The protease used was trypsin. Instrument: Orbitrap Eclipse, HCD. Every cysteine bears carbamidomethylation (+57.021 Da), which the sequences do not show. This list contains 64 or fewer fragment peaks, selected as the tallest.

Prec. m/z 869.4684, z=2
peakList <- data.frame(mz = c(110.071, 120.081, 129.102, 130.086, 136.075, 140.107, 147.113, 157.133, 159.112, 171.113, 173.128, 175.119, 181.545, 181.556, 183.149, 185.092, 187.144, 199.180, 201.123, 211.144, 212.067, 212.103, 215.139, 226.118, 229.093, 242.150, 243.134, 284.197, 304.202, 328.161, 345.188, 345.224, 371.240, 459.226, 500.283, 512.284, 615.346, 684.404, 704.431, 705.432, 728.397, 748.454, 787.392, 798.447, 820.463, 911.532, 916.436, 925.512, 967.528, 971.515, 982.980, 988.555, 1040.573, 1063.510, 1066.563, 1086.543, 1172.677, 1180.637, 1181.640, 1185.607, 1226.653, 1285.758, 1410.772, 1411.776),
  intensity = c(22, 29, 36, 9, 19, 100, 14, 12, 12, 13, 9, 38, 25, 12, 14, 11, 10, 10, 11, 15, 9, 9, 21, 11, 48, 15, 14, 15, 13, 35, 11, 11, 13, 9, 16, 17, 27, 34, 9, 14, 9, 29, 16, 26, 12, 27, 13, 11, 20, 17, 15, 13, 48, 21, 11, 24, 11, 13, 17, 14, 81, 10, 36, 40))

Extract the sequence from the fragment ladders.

At charge 2+, a precursor m/z of 869.4684 gives a neutral mass of 1736.922 Da.

y-ion series, C-terminus onward, starting at 19.018 (water plus a proton):
y1 175.119: +156.101 = R
y3 345.224: +170.105 = possibly A + V, or G + L/I (order not shown)
y? 684.404: +339.180 = unidentified residues
y? 798.447: +114.043 = N
y? 911.532: +113.085 = L/I
y? 1040.573: +129.041 = E
y? 1226.653: +186.080 = W
y? 1410.772: +184.119 = possibly A + L/I (order not shown)
Spacing between the final y ion and MH+: 327.16 = unidentified residues

The b ladder begins at 1.007 (a proton) and is read from the N-terminus:
b2 229.093: +228.086 = possibly M + P, or N + N (order not shown)
b3 328.161: +99.068 = V
b? 512.284: +184.123 = possibly A + L/I (order not shown)

Reading, N- to C-terminus: <228.086>V<184.123>WELN<339.180><170.105>R (unresolved stretches are given as masses). Read L as L or I.

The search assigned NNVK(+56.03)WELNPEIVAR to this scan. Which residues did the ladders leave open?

NN weighs 228.086, for the gap of 228.086.
K(+56.03) weighs 184.121, for the gap of 184.123.
PEI weighs 339.179, for the gap of 339.180.
VA weighs 170.106, for the gap of 170.105.
Peptide mass: 1736.921 Da (calculated).

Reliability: fairly confident, 90%
Matched peaks: 175.119: y1+; 212.067: b2-NH3+; 229.093: b2+; 284.197: internal-IVA; 328.161: b3+; 345.224: y3+; 512.284: b4+; 684.404: y6+; 798.447: y7+; 911.532: y8+; 1040.573: y9+; 1226.653: y10+; 1410.772: y11+; 1411.776: y11+ iso1